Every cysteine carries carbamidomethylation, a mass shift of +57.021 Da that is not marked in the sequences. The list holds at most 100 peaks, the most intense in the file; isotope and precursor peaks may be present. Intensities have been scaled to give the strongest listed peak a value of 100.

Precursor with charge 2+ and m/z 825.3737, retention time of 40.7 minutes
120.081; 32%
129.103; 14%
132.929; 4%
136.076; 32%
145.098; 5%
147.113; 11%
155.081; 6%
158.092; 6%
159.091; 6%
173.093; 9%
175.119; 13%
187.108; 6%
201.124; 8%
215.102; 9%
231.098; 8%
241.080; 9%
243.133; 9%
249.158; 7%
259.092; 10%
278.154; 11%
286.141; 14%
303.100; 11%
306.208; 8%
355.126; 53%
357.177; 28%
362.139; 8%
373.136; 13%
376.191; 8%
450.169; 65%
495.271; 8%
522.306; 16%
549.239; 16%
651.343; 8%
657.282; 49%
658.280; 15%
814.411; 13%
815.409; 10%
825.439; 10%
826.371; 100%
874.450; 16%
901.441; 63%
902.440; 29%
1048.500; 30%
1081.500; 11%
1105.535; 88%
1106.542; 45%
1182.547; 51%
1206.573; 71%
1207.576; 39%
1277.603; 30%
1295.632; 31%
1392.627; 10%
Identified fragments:
immonium F	120.081
immonium Y	136.076
int. AT-CO	145.098
int. AT-H2O	155.081
y1-NH3+	158.092
int. AT	173.093
y1+	175.119
int. SL	201.124
a2+	231.098
b2-H2O+	241.080
b2+	259.092
b3-H2O+	355.126
b3+	373.136
y4+	522.306
y5+	651.343
y6+	814.411
y6+ iso1	815.409
y7+	901.441
y7+ iso1	902.440
y8+	1048.500
y9+	1105.535
y9+ iso1	1106.542
y10+	1206.573
y10+ iso1	1207.576
y11+	1277.603
Ranking: {"EENATGFSYESLFR": "near certain"}
PTMs: none; Chemical formula: C73H104N18O26; Calculated monoisotopic mass: 1648.7369 Da; Mass error: -2.5 ppm; Backbone bonds with an ion: 10 of 13; Protein's organism: Homo sapiens; Neutral mass: 1648.733 Da; Residues whose order the peaks leave open: S11-F13

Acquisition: Species sampled: Homo sapiens. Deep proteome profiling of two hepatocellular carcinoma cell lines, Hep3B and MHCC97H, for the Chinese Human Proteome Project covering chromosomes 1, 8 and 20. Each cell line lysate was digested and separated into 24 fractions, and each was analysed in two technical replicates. Conditions of this sample: run type: fraction series; strain: Hep3B; material: cells; health: hepatocellular carcinoma; method: Q Exactive, data-dependent LC-MS/MS; fraction: fraction 7. For these spectra the fragmentation method was HCD.